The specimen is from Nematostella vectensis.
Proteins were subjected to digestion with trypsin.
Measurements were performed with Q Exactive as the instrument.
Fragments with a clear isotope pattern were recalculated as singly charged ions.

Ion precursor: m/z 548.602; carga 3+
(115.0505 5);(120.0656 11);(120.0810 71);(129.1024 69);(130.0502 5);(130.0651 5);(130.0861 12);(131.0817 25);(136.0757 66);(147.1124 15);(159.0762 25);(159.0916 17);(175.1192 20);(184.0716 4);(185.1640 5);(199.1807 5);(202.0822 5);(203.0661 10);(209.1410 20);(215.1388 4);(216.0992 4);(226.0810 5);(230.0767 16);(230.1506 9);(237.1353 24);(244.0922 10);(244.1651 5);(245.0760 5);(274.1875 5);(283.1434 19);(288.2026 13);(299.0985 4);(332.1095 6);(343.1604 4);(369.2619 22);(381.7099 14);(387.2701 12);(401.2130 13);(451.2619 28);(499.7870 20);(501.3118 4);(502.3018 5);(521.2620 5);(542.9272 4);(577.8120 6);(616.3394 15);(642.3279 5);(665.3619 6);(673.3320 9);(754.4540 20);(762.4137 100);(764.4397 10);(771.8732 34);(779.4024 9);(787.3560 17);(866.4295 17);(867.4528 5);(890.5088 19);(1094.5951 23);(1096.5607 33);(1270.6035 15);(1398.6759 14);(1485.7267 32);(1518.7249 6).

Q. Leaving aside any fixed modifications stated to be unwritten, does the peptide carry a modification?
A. No.

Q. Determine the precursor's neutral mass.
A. 1642.784 Da, found by subtracting 1.00728 from the m/z and multiplying the difference by 3.

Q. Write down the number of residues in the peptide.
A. Residues: 14.

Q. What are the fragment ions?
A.
* 175.1192 = y1 +R
* 288.2026 = y2 +I
* 387.2701 = y3 +V
* 502.3018 = y4 +D
* 665.3619 = y5 +Y
* 762.4137 = y6 +P
* 381.7099 = y6^2
* 890.5088 = y7 +K
* 577.8120 = y9^2 +YT
* 642.3279 = y10^2 +E
* 1398.6759 = y11 +D
* 1485.7267 = y12 +S
* 771.8732 = y13^2 +G
* 159.0762 = b2 +TG
* 369.2619 = y3-H2O
* 131.0817 = a2
* 542.9272 = prec-NH3^3
* 332.1095 = int. SDE
* 136.0757 = immonium Y

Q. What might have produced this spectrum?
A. TGSDEYTKPYDVIR [confident, 99%]

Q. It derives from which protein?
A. Cadherin 3 (A0A4Y6AD02), residues 3474 to 3487; the same sequence is also encoded elsewhere (other genes: 1).